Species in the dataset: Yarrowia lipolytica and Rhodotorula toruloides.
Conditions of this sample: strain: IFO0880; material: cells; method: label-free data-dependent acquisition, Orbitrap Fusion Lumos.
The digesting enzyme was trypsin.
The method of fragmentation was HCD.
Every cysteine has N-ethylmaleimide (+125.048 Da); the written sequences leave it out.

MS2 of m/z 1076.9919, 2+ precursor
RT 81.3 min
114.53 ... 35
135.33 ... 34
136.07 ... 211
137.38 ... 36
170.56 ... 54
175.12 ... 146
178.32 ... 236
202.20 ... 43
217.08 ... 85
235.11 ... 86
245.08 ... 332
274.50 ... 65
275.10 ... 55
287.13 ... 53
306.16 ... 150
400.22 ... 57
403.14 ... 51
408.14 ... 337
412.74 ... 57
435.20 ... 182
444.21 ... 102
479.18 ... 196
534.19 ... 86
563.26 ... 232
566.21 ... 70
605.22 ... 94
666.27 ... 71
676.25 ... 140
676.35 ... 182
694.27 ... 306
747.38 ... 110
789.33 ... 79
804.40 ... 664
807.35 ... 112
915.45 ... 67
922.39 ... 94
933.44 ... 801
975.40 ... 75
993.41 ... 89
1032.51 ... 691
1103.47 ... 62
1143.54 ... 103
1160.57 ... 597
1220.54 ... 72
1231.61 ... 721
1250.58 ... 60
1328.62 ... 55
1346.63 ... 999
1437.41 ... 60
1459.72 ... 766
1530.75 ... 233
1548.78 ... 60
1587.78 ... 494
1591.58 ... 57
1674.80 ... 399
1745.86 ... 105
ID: DEYASGALDAQVEGALQEMR
Chance of being right: 99%
Intensity explained: 87%
Peak identities:
immonium Y 136.07
y1+ 175.12
a2+ 217.08
int YA 235.11
b2+ 245.08
int ASGA 287.13
y2+ 306.16
b3+ 408.14
y3+ 435.20
b4+ 479.18
y4+ 563.26
b5+ 566.21
b6-H2O+ 605.22
a7+ 666.27
y5+ 676.35
b7+ 694.27
y6+ 747.38
b8-H2O+ 789.33
y7+ 804.40
b8+ 807.35
y8+ 933.44
b10-H2O+ 975.40
b10+ 993.41
y9+ 1032.51
b11-H2O+ 1103.47
y10-NH3+ 1143.54
y10+ 1160.57
b12+ 1220.54
y11+ 1231.61
y12-H2O+ 1328.62
y12+ 1346.63
y13+ 1459.72
y14+ 1530.75
y15+ 1587.78
y16+ 1674.80
y17+ 1745.86